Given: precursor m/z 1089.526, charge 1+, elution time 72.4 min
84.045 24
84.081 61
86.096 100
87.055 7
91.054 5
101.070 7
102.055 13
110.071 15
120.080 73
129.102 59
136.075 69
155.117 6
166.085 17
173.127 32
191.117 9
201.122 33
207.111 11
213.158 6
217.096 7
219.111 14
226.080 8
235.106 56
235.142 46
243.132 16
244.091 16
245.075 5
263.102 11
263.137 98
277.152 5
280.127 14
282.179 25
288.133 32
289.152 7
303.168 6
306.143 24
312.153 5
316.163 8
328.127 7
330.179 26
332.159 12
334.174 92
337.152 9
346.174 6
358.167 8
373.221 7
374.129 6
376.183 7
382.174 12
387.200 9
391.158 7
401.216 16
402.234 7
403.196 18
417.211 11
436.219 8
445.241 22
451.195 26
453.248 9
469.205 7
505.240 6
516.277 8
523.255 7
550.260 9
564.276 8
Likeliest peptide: VYAFSIENF
ID confidence: high
Modified residues: none
Formula: C53H72N10O15
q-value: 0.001
From protein: Dehydrodolichyl diphosphate synthase complex subunit DHDDS (DHDDS, Q86SQ9)
Order not shown by the fragments: V1-Y2, F4-E7
Fragment ions: 84.045 = immonium E-H2O; 86.096 = immonium L/I; 87.055 = immonium N; 102.055 = immonium E; 120.080 = immonium F; 136.075 = immonium Y; 166.085 = y1; 235.142 = a2; 263.137 = b2; 280.127 = y2; 288.133 = internal AFS-H2O; 306.143 = internal AFS; 334.174 = b3; 382.174 = internal YAF; 469.205 = internal YAFS; 550.260 = b5-H2O

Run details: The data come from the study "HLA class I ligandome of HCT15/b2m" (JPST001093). The sample derives from Homo sapiens. Undigested sample; no protease applied. Note that the instrument was Q Exactive.